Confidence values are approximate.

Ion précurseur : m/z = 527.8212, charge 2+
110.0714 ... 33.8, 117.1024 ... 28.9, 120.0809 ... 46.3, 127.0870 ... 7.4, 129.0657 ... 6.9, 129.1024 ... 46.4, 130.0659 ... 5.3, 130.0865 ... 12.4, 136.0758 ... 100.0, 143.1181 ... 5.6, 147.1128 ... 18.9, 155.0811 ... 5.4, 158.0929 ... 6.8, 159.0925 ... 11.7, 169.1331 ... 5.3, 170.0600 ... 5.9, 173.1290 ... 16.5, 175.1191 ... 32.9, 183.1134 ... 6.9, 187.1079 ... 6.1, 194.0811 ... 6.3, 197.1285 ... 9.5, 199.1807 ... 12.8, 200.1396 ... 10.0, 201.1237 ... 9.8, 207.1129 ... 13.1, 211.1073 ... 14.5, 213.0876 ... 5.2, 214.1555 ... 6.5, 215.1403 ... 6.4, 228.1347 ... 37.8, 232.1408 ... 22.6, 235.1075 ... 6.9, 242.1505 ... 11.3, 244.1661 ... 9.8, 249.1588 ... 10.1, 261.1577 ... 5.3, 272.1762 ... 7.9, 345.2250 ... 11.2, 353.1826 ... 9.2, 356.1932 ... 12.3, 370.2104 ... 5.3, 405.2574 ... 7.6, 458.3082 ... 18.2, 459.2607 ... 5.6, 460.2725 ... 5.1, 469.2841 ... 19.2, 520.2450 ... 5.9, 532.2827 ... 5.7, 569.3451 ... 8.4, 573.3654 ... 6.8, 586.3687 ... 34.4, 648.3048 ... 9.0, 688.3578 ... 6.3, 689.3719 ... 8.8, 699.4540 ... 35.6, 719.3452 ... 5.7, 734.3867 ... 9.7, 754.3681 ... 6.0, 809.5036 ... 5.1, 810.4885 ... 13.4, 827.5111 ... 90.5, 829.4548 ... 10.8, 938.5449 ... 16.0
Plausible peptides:
1. VQQIQLLGR	99%
PTMs: none
Molecular formula: C46H83N15O13
Calculated mass: 1053.6295 Da
Mass error: -1.5 ppm
Intensity explained: 37%
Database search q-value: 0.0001
Precursor neutral mass: 1053.628 Da
Fragment ions: 175.12 (y1) | 232.14 (y2) | 345.23 (y3) | 458.31 (y4) | 586.37 (y5) | 699.45 (y6) | 827.51 (y7) | 228.13 (b2) | 356.19 (b3) | 158.09 (y1-NH3) | 569.35 (y5-NH3) | 810.49 (y7-NH3) | 938.54 (y8-NH3) | 211.11 (b2-NH3) | 200.14 (a2) | 370.21 (int. QQI)

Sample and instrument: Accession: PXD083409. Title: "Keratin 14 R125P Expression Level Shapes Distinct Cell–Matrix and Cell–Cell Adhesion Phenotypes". Sample species: Homo sapiens. Sample details: material: integrin adhesion complexes from keratinocytes; time: 72 h culture; extract: DTBP-crosslinked integrin adhesion complex isolation, in-gel trypsin digestion. The enzyme used for digestion was trypsin. Source instrument: Q Exactive HF.